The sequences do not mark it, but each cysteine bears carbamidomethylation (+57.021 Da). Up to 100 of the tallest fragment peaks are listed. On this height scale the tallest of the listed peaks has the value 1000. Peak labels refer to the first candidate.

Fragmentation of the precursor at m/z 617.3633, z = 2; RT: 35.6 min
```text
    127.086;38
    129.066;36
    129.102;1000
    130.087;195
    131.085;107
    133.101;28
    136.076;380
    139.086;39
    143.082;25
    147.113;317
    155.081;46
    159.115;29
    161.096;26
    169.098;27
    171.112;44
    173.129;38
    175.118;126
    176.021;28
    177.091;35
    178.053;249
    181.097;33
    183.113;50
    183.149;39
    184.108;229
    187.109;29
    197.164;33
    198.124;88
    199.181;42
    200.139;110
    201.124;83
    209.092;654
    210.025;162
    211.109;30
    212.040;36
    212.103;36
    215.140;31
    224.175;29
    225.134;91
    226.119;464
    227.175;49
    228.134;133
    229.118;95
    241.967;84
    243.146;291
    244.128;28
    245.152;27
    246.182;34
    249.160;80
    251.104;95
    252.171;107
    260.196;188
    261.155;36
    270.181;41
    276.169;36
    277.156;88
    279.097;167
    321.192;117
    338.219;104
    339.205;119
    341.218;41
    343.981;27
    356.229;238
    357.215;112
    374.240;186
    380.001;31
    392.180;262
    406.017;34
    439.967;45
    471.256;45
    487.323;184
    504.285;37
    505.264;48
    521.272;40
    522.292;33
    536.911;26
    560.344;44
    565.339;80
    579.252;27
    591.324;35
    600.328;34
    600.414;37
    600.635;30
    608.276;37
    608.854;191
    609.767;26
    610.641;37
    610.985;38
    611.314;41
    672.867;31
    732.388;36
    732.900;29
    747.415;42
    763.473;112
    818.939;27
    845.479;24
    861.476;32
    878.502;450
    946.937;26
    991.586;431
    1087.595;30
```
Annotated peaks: 129.102 (y_1-H2O), 226.119 (b_2-NH3), 878.502 (y_7), 991.586 (y_8), 136.076 (immonium Y), 147.113 (y_1), 243.146 (b_2), 392.180 (internal-LDY), 356.229 (b_3), 130.087 (y_1-NH3), 608.854 (parent-NH3++), 260.196 (y_2), 374.240 (y_3), 487.323 (y_4), 279.097 (internal-DY), 228.134 (internal-LN), 339.205 (b_3-NH3), 357.215 (y_3-NH3), 763.473 (y_6), 200.139 (internal-LN-CO), 338.219 (b_3-H2O), 229.118 (internal-LD), 251.104 (internal-DY-CO), 225.134 (b_2-H2O), 277.156 (internal-YI), 201.124 (internal-LD-CO), 249.160 (internal-YI-CO), 227.175 (internal-IL), 505.264 (internal-LDYI), 471.256 (b_4), 560.344 (y_9++), 199.181 (internal-IL-CO), 747.415 (b_6), 341.218 (internal-ILN), 504.285 (internal-YILN), 600.414 (y_5), 861.476 (y_7-NH3)
Proposed peptide: NKLDYILNLK - 99%
Molecular formula: C57H96N14O16 | Intensity explained: 64% | Bonds covered: 9 of 9 | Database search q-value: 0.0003 | Taxon: Dictyostelium discoideum | Observed mass: 1232.712 Da

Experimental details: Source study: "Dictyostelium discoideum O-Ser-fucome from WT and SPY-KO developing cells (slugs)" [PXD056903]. Source species: Dictyostelium discoideum. O-fucosylated proteins of Dictyostelium discoideum slugs were captured by immunoprecipitation with anti-O-Ser-fucose antibodies. Wild-type AX3 was compared with a spy knockout lacking the O-fucosyltransferase, using three biological replicates with three technical replicates each. Proteolytic enzyme: trypsin. Fragment spectra were generated by HCD and measured on Q Exactive Plus.